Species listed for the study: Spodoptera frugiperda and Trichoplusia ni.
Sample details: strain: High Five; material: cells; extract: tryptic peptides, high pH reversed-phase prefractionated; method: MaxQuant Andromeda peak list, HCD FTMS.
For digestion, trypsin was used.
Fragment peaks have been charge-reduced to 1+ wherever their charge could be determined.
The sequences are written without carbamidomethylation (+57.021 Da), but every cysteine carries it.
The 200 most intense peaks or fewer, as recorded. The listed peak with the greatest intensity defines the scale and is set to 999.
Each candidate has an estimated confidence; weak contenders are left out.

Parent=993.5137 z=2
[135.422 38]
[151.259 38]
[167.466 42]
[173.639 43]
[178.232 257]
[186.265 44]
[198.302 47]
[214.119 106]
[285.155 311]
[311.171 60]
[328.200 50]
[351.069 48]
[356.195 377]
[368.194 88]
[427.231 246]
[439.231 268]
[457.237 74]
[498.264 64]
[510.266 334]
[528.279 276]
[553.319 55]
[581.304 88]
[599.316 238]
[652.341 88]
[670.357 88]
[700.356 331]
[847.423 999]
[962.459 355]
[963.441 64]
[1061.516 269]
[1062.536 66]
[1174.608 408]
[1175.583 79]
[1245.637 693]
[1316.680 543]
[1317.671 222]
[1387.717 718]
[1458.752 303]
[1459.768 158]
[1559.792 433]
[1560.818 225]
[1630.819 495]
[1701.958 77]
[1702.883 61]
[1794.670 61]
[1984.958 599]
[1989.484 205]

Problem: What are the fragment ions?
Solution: 700.356: y6, 847.423: y7, 962.459: y8, 1061.516: y9, 1174.608: y10, 1245.637: y11, 1316.680: y12, 1387.717: y13, 1458.752: y14, 1559.792: y15, 1630.819: y16, 214.119: b3, 285.155: b4, 356.195: b5, 427.231: b6, 528.279: b7, 599.316: b8, 670.357: b9, 510.266: b7-H2O, 581.304: b8-H2O, 652.341: b9-H2O, 328.200: a5, 1459.768: y14 M+1

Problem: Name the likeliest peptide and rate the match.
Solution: AAAAAATAAAALVDFPGAHYR [high, 99%]

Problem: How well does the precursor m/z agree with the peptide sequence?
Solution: Against the calculated m/z of 993.5132, the error is +0.5 ppm.